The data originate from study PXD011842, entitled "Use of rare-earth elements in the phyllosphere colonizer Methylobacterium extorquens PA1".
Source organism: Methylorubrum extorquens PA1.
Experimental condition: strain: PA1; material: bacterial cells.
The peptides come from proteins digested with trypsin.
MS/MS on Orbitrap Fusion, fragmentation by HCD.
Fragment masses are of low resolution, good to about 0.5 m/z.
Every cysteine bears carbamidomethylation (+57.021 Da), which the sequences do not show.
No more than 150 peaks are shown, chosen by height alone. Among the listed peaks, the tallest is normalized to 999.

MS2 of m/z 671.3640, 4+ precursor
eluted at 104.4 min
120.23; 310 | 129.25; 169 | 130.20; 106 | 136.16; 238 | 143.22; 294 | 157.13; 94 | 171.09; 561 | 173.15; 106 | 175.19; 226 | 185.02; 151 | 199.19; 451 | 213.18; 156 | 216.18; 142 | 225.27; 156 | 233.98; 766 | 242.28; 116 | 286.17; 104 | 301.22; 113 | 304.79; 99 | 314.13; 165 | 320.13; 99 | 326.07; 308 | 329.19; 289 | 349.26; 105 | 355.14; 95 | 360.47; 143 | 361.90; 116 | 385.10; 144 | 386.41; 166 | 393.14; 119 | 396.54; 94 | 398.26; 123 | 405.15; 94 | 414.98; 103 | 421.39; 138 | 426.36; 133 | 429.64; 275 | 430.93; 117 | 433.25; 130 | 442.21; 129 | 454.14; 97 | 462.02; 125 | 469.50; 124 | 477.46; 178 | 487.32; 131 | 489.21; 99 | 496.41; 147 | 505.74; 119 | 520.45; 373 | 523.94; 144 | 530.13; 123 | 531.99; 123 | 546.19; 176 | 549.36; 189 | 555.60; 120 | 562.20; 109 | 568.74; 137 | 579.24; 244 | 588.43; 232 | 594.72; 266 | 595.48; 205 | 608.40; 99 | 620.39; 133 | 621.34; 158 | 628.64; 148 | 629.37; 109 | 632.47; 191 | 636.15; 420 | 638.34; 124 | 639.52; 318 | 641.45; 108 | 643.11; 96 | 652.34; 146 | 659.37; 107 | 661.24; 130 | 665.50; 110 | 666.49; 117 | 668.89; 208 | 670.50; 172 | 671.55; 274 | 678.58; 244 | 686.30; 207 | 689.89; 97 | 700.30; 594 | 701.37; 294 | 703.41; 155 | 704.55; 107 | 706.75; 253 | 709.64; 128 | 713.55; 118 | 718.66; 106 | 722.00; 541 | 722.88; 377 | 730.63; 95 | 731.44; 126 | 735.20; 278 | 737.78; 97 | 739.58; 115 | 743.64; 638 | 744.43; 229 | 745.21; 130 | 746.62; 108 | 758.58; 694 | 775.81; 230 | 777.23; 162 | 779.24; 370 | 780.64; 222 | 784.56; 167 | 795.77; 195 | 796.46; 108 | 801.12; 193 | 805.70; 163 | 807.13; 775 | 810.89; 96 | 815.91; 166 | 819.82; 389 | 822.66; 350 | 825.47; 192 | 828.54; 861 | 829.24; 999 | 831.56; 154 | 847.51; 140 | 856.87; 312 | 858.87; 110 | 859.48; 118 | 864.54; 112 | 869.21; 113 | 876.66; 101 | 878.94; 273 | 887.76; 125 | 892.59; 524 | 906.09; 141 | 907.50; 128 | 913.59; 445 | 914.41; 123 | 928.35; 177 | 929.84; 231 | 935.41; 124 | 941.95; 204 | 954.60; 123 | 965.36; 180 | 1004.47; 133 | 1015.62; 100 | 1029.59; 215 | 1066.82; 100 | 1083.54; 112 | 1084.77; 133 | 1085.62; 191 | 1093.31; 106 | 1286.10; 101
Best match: VVAPDLYVAVGISGAIQHLAGMK[Carbamyl]DSK
Est. probability: 85%
Alternatives: nothing close
PTMs: carbamylation on K23
Calculated mass: 2681.4211 Da
Mass error: +2.2 ppm
Intensity explained: 25%
Bonds covered: 13 of 25
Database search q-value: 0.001
Neutral mass: 2681.427 Da
Residues the ladder does not order: A3-Y7, A9-V10, G14-A15, I16-Q17, L19-M22, S25-K26
Interpreted peaks: 828.54 = y16^2+, 233.98 = y2, 758.58 = b7, 743.64 = y14^2+, 700.30 = y13^2+, 171.09 = a2, 892.59 = y8, 199.19 = b2, 913.59 = y18^2+, 636.15 = y11^2+, 520.45 = y4, 779.24 = y7 or b23^3+, 136.16 = immonium Y, 1029.59 = y9, 1084.77 = b11, 242.28 = a3, 349.26 = y3, 643.11 = b13^2+